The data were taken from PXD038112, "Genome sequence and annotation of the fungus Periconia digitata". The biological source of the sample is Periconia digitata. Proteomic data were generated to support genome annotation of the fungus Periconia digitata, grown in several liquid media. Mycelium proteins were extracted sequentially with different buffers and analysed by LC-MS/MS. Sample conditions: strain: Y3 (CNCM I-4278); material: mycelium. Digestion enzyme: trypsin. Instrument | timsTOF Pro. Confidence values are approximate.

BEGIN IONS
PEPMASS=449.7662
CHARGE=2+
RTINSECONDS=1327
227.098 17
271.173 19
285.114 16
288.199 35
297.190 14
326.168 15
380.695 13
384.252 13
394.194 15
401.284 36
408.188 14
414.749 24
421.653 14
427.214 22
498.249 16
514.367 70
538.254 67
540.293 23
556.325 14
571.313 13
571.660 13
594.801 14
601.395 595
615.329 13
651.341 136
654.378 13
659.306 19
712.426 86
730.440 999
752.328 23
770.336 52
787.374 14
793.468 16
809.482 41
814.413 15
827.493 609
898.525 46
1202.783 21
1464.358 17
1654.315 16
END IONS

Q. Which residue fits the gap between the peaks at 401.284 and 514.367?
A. The observed gap, 113.083, agrees with the residue mass of leucine or isoleucine (L/I), 113.084.

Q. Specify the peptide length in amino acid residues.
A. Residue count: 8.

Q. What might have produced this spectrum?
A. APESLLIR
Estimated confidence: 0.99
Not ruled out: nothing close

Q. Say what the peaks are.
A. y2 288.199, y3 401.284, y4 514.367, y5 601.395, y6 730.440, y7 827.493, b5 498.249, y2-NH3 271.173, y6-H2O 712.426, y7-H2O 809.482, p 898.525, int(PESL) 427.214

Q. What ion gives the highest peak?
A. Identity of m/z 730.440: y6 - the last 6 residues (ESLLIR), charge 1+.

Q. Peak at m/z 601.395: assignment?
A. The peak at m/z 601.395 is the ion y5, which here means the last 5 residues (SLLIR), charge 1+.

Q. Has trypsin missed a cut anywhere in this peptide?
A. It has none.

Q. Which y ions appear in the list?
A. y2, y3, y4, y5, y6 and y7.